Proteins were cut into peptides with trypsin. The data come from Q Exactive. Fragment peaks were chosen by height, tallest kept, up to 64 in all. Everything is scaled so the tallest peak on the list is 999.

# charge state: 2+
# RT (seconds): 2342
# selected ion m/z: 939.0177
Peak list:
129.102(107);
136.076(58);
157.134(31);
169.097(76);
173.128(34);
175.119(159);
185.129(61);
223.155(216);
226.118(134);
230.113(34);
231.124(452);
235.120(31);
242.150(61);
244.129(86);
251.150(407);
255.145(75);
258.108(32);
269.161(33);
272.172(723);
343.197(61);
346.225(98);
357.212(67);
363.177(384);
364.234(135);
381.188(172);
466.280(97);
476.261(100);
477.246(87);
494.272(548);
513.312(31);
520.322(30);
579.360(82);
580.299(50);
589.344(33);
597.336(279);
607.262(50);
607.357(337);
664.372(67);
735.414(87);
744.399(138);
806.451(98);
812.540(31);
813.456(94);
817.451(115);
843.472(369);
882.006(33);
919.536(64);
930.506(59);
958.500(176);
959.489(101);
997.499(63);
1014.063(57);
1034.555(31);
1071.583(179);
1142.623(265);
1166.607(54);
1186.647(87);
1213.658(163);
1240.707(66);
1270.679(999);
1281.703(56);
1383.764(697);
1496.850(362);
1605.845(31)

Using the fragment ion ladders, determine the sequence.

At charge 2+, a precursor m/z of 939.0177 gives a neutral mass of 1876.021 Da.

From the C-terminus, the y series, with water plus one proton (19.018) as its origin:
y1 175.119: +156.101 = R
y2 272.172: +97.053 = P
y 597.336: +325.164 = a gap, left open
y 744.399: +147.063 = F
y 843.472: +99.073 = V
y 958.500: +115.028 = D
y 1071.583: +113.083 = L/I
y 1142.623: +71.040 = A
y 1213.658: +71.035 = A
y 1270.679: +57.021 = G
y 1383.764: +113.085 = L/I
y 1496.850: +113.086 = L/I
How far from the last y ion to MH+? 380.18 = a gap, left open

Reading from the N-terminal end, the b series starts at a proton (1.007):
b2 244.129: +243.122 = perhaps D + K, or R + S (order unknown)
b3 381.188: +137.059 = H
b4 494.272: +113.084 = L/I
b5 607.357: +113.085 = L/I
b6 664.372: +57.015 = G
b7 735.414: +71.042 = A
b8 806.451: +71.037 = A
b9 919.536: +113.085 = L/I
b10 1034.555: +115.019 = D

So far the sequence reads <gap 243.122>HLLGAALDVF<gap 325.164>PR, with masses in place of the unread parts. L is written for L/I.

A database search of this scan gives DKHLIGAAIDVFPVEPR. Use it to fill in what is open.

DK weighs 243.122, for the gap of 243.122.
PVE weighs 325.164, for the gap of 325.164.
Whole peptide: calculated 1876.021 Da, measured 1876.021.

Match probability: 99%
Peaks accounted for:
157.134 → internal AI-CO
175.119 → y1
185.129 → internal AI
223.155 → internal HL-CO
226.118 → b2-H2O
242.150 → internal IGA
244.129 → b2
251.150 → internal HL
255.145 → y2-NH3
272.172 → y2
363.177 → b3-H2O
364.234 → internal HLI
381.188 → b3
466.280 → a4
476.261 → b4-H2O
477.246 → b4-NH3
494.272 → b4
579.360 → a5
589.344 → b5-H2O
597.336 → y5
607.357 → b5
664.372 → b6
735.414 → b7
744.399 → y6
806.451 → b8
817.451 → y15^2+
843.472 → y7
919.536 → b9
930.506 → p-NH3^2+
958.500 → y8
1034.555 → b10
1071.583 → y9
1142.623 → y10
1213.658 → y11
1270.679 → y12
1383.764 → y13
1496.850 → y14